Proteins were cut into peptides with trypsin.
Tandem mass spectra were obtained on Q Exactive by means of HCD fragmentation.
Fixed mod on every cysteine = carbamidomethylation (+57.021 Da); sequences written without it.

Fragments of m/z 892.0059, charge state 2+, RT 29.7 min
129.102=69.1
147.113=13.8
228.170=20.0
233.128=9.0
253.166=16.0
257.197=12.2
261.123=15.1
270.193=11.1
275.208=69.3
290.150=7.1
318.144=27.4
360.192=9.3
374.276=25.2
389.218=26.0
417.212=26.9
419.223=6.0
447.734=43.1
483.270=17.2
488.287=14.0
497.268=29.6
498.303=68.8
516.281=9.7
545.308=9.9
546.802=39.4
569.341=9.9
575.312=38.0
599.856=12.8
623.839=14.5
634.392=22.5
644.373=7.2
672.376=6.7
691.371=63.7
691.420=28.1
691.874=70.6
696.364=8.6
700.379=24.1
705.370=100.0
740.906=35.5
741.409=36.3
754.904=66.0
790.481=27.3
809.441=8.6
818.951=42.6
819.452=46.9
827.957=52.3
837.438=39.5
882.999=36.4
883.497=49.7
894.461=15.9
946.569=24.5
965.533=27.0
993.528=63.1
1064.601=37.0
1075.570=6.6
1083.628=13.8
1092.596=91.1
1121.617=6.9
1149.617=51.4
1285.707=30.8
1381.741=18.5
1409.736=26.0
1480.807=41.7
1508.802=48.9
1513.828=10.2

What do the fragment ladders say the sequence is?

The precursor m/z of 892.0059 at charge 2+ translates to a neutral mass of 1781.997 Da.

Series: y; read from: C-terminus; start: water plus a proton (19.018):
y1 147.113: +128.095 = K
y2 275.208: +128.095 = K
y3 374.276: +99.068 = V
y5 634.392: +260.116 = a gap that could be L/I + M(+15.99), or P + Y
y? 790.481: +156.089 = a gap that could be R, or G + V
y? 946.569: +156.088 = a gap that could be R, or G + V
y? 1083.628: +137.059 = H
y? 1285.707: +202.079 = a gap that could be A + M, or T + T
y? 1513.828: +228.121 = a gap that could be D + L/I, or E + V
Last y -> MH+ (whole peptide): 269.18 = a gap that could be L/I + R

b ladder, starting at 1.007 for a proton, read from the N-terminus:
b2 270.193: +269.186 = a gap that could be L/I + R
b4 498.303: +228.110 = a gap that could be D + L/I, or E + V, or M + P
b5 569.341: +71.038 = A
b6 700.379: +131.038 = M
b7 837.438: +137.059 = H
b8 894.461: +57.023 = G
b9 993.528: +99.067 = V
b10 1092.596: +99.068 = V
b11 1149.617: +57.021 = G
b13 1409.736: +260.119 = a gap that could be L/I + M(+15.99), or P + Y
b14 1508.802: +99.066 = V
(MH+ - H2O) less the final b ion: 256.19 = a mass that would fit K + K

These singly charged ions give only part of the sequence: <269.186><228.110>AMHGVVG<260.119>VKK.

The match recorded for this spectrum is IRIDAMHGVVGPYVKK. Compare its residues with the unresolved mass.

269.186: IR, 269.185 by calculation
228.110: ID, 228.111 by calculation
260.119: PY, 260.116 by calculation
The peptide's calculated mass is 1781.997 Da.

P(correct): 0.99
Annotated peaks: y1-H2O = 129.102 | y1 = 147.113 | internal VK = 228.170 | internal PY-CO = 233.128 | b2-NH3 = 253.166 | y2-H2O = 257.197 | internal PY = 261.123 | b2 = 270.193 | y2 = 275.208 | internal GPY = 318.144 | internal PYV = 360.192 | y3 = 374.276 | internal VGPY = 417.212 | b8^2+ = 447.734 | internal PYVK = 488.287 | b9^2+ = 497.268 | b4 = 498.303 | b10^2+ = 546.802 | b5 = 569.341 | b11^2+ = 575.312 | b12^2+ = 623.839 | y5 = 634.392 | b13-H2O^2+ = 696.364 | b6 = 700.379 | b13^2+ = 705.370 | b14^2+ = 754.904 | y7 = 790.481 | a7 = 809.441 | b15^2+ = 818.951 | b15^2+ 13C = 819.452 | b7 = 837.438 | prec-H2O^2+ = 882.999 | prec-NH3^2+ = 883.497 | b8 = 894.461 | y9 = 946.569 | a9 = 965.533 | b9 = 993.528 | a10 = 1064.601 | b10-NH3 = 1075.570 | y10 = 1083.628 | b10 = 1092.596 | a11 = 1121.617 | b11 = 1149.617 | y12 = 1285.707 | a13 = 1381.741 | b13 = 1409.736 | a14 = 1480.807 | b14 = 1508.802 | y14 = 1513.828